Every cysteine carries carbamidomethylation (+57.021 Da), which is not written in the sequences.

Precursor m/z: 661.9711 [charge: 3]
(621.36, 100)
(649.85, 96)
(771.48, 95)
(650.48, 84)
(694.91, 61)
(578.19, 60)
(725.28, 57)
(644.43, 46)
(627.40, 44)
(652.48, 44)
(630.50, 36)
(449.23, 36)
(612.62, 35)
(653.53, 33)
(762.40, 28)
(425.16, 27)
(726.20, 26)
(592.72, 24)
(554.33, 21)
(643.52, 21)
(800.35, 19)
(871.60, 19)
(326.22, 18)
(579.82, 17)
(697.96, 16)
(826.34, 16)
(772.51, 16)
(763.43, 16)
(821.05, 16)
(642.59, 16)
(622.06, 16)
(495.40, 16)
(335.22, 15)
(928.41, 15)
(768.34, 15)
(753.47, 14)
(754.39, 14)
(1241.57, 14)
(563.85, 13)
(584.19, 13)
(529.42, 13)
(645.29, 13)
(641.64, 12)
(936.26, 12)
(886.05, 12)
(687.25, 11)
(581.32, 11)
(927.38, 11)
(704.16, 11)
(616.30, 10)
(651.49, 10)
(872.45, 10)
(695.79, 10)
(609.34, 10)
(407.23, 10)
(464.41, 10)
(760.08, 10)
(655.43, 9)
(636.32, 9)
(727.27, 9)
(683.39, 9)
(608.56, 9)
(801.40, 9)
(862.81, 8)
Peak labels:
326.22  b3-H2O+
335.22  y2+
425.16  b4-H2O+
449.23  y3+
529.42  b9++
554.33  b5-H2O+
578.19  y4+
579.82  b10++
592.72  y9++
621.36  b11-H2O++
630.50  b11++
642.59  y10++
683.39  b6-H2O+
694.91  b12-H2O++
704.16  b12++
725.28  y5+
726.20  y5+ isotope
768.34  b13++
771.48  y12++
800.35  b7+
801.40  b7+ isotope
821.05  y13++
826.34  y6+
871.60  y14++
927.38  y7+
928.41  b8+
1241.57  b11-H2O+
Peptide call: EITVEEVQETTFENCR
Estimated probability: 0.99
Modified residues: only the fixed ones; Chemical formula: C82H130N22O33S; Precursor mass error: +1.2 ppm; Matched intensity: 50%; Backbone bonds with an ion: 12 of 15; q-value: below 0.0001; Precursor neutral mass: 1982.891 Da; Residues the ladder does not order: E1-I2, C15-R16

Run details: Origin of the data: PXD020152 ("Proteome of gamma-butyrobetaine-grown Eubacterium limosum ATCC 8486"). The analysed material came from Eubacterium limosum. Conditions of this sample: strain: ATCC 8486; genome: CP019962.1; material: cells; treatment: gamma-butyrobetaine as growth substrate; dose: 50 mM; medium: defined anaerobic low salt medium. Digestion protease: trypsin. What were the spectra measured on? Orbitrap Fusion. Fragment masses are of low resolution, good to about 0.5 m/z.